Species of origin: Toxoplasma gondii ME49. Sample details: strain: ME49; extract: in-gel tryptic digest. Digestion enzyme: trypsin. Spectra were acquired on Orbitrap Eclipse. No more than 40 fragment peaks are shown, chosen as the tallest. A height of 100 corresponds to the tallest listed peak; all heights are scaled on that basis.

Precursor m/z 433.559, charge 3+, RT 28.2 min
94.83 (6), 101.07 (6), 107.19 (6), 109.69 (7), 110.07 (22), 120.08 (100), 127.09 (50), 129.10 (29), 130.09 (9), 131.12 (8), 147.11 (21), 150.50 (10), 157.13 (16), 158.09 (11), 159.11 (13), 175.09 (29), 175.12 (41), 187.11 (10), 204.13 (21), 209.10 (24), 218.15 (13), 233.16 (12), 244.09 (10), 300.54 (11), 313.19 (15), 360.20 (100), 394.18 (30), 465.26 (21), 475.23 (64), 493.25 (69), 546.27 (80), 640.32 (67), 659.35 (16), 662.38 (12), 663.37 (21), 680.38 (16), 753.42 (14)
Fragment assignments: y1 +R = 175.12 | y4 +GAG = 360.20 | y5 +D = 475.23 | y6 +A = 546.27 | y7 +L = 659.35 | b2 +HA = 209.10 | b4 +QG = 394.18 | b5 +V = 493.25 | b6 +F = 640.32 | y1-NH3 = 158.09 | a5 = 465.26 | internal-ADG = 244.09 | Q immonium = 101.07 | H immonium = 110.07 | F immonium = 120.08
Potential peptides:
#1 HAQGVFLADGAGR - secure
Modifications: none | Chemical formula: C56H87N19O17 | Calculated monoisotopic mass: 1297.6527 Da | Share of listed intensity explained: 65% | Backbone bonds with an ion: 8 of 12 | From protein: Uncharacterized protein (TGME49_230940, S8F2W9) | Protein positions: 504-516 | Protein's organism: Toxoplasma gondii | Residues whose order the peaks leave open: H1-A2, Q3-G4, G10-G12